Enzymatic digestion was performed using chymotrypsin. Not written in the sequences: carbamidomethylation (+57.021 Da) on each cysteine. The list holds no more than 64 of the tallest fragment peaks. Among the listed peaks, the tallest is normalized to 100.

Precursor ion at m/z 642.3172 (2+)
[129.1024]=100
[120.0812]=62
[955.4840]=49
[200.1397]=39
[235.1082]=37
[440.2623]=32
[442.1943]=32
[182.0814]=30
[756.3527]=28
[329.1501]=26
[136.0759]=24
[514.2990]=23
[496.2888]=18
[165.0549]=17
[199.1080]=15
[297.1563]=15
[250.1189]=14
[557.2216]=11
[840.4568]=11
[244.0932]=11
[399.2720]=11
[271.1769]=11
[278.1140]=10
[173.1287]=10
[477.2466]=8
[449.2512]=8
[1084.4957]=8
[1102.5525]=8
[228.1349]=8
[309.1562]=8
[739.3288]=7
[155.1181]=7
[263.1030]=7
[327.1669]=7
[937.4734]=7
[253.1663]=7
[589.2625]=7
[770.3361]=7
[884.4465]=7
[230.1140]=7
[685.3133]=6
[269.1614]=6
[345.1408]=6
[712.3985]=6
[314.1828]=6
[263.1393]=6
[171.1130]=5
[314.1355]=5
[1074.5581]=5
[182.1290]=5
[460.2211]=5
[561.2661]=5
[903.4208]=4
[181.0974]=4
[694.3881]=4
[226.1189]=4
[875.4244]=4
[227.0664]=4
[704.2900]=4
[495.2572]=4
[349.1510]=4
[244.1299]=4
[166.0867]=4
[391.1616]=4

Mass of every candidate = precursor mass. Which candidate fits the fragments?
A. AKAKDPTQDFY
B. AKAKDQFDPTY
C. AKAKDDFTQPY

A - AKAKDPTQDFY. A count of matched b and y ions gives 12 for A, 8 for B and 8 for C.

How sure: 99%
Marked peaks: {"imm F": 120.0812, "imm Y": 136.0759, "internal-PT-CO": 171.1130, "internal-PT-H2O": 181.0974, "y1+": 182.0814, "b2-H2O+": 182.1290, "internal-PT": 199.1080, "b2+": 200.1397, "internal-TQ": 230.1140, "internal-DF-CO": 235.1082, "internal-QD": 244.0932, "internal-KD": 244.1299, "b3-H2O+": 253.1663, "internal-DF": 263.1030, "b3+": 271.1769, "internal-PTQ-H2O": 309.1562, "internal-DPT": 314.1355, "internal-PTQ": 327.1669, "y2+": 329.1501, "internal-TQD": 345.1408, "internal-QDF": 391.1616, "b4+": 399.2720, "internal-DPTQ": 442.1943, "b5-H2O+": 496.2888, "b5+": 514.2990, "internal-PTQDF": 589.2625, "b7-H2O+": 694.3881, "b7+": 712.3985, "y6+": 770.3361, "b8+": 840.4568, "b9-H2O+": 937.4734, "b9+": 955.4840, "a10+": 1074.5581, "y9+": 1084.4957, "b10+": 1102.5525}